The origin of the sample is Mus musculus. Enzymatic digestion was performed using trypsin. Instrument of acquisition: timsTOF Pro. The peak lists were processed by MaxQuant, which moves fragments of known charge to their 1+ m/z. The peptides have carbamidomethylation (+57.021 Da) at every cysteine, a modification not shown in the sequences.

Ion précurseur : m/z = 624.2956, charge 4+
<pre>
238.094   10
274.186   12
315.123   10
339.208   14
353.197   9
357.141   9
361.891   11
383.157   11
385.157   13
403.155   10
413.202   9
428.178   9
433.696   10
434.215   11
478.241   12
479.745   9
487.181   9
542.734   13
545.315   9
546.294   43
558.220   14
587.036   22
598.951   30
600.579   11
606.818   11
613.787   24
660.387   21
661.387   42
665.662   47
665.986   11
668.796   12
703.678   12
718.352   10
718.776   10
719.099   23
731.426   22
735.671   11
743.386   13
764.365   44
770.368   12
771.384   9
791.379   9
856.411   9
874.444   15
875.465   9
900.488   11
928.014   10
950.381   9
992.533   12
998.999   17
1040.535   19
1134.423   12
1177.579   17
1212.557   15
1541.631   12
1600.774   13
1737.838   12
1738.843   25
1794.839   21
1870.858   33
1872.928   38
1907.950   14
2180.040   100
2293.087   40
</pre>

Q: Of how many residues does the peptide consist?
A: 22 residues long.

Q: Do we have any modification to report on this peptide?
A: The answer is no.

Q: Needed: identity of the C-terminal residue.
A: The residue is arginine (R).

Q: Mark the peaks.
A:
| m/z | ion |
|---|---|
| 274.186 | y(2) |
| 434.215 | y(3) |
| 598.951 | y(15)^3 |
| 660.387 | y(5) |
| 665.662 | y(17)^3 |
| 718.352 | y(12)-18^2 |
| 731.426 | y(6) |
| 1040.535 | y(9) |
| 1177.579 | y(10) |
| 1600.774 | y(13) |
| 1737.838 | y(14) |
| 1794.839 | y(15) |
| 1907.950 | y(16) |
| 2180.040 | y(19) |

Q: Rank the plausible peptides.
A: DAQGQSIGHFEFHGDHALLCVR 0.99

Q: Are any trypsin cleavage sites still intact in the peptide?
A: Zero missed sites.

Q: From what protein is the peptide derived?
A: Integral membrane protein GPR180 (Gpr180, Q8BPS4), residues 37 to 58.

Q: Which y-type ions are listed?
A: y2, y3, y5, y6, y9, y10, y13, y14, y15, y16, y17 and y19.